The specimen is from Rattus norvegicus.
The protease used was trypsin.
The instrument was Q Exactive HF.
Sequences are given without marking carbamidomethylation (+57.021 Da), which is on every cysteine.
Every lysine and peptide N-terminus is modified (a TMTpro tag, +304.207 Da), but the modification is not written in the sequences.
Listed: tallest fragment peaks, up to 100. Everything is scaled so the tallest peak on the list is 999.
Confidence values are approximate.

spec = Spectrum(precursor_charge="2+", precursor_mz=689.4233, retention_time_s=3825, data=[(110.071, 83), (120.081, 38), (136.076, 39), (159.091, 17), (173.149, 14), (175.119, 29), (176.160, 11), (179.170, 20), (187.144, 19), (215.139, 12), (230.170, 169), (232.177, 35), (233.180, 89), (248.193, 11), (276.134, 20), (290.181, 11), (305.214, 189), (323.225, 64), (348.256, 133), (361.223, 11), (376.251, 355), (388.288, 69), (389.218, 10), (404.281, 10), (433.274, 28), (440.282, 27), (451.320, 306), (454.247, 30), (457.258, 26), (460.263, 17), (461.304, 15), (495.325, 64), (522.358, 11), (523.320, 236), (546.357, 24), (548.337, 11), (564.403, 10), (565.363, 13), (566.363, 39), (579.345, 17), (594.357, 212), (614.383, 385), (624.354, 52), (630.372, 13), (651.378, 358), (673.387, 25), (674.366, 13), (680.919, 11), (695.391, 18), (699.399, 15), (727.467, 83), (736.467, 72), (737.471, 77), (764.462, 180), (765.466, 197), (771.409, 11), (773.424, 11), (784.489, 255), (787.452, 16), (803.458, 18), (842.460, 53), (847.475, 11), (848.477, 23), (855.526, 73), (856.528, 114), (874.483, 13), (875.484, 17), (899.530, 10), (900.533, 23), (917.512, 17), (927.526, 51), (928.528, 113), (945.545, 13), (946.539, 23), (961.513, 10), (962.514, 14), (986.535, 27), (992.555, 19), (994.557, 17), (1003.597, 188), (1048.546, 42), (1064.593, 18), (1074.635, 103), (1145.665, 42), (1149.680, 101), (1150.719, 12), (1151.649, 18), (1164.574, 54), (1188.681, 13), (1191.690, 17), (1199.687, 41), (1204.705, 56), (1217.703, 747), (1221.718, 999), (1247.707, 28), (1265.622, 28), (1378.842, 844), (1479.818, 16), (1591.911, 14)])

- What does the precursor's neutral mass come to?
  1376.832 Da = 2 × (m/z − 1.00728).

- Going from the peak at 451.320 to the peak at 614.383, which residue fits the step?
  Observed difference: 163.063. Matching residue: tyrosine (Y). Residue mass: 163.063.

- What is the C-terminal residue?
  Lysine, i.e. K.

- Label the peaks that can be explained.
  451.32: y1, 614.38: y2, 727.47: y3, 784.49: y4, 855.53: y5, 376.25: b1, 523.32: b2, 594.36: b3, 651.38: b4, 764.46: b5, 927.53: b6, 348.26: a1, 495.33: a2, 566.36: a3, 736.47: a5, 899.53: a6, 276.13: int. FAG, 389.22: int. FAGI, 120.08: Imm-F, 136.08: Imm-Y, 305.21: cleaved tag

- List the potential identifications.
  AFAGIYK
Estimated confidence: almost certain